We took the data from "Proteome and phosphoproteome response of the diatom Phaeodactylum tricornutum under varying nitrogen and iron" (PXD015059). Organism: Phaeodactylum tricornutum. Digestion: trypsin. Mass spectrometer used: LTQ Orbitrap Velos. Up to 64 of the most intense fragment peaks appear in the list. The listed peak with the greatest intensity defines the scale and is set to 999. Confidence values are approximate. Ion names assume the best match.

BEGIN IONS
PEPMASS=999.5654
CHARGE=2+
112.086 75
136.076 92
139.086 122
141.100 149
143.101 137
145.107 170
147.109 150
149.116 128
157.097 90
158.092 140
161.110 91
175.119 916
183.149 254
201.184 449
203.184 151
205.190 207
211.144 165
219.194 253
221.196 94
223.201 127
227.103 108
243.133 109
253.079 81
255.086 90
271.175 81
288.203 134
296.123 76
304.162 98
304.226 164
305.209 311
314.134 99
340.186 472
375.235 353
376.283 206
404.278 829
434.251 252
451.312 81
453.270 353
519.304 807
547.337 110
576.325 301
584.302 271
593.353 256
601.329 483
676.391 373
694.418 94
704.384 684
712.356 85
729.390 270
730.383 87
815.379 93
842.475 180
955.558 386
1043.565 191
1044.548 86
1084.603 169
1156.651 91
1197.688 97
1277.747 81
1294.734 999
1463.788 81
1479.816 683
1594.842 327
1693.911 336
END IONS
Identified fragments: 175.119 y1, 288.203 y2, 375.235 y3, 601.329 y5, 729.390 y6, 842.475 y7, 955.558 y8, 1084.603 y9, 1197.688 y10, 1294.734 y11, 1479.816 y13, 1594.842 y14, 404.278 b1, 519.304 b2, 576.325 b3, 704.384 b4, 1043.565 b7, 1156.651 b8, 158.092 y1-NH3, 271.175 y2-NH3, 584.302 y5-NH3, 712.356 y6-NH3, 1693.911 b13-NH3, 376.283 a1, 676.391 a4, 183.149 internal-PI-CO, 211.144 internal-PI, 227.103 internal-PE, 243.133 internal-IE, 296.123 internal-PES-H2O, 314.134 internal-PES, 340.186 internal-PIE, 453.270 internal-PIEL, 694.418 internal-PIELIQ, 112.086 Imm-R-NH3
Proposed sequence: (itraq8)-VN(deam)GQPIELIQPESLR
Match confidence: very strong, 99%
Modified residues: an iTRAQ 8-plex tag on the N-terminus and deamidation on N2
Error: +3.1 ppm
Explained intensity: 72%
Cleavages seen: 13 of 14
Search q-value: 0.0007
Source protein: 40S ribosomal protein S16 (PHATRDRAFT_17519, B7FPK3)
Protein positions: 31-45
Residues the ladder does not order: P11-E12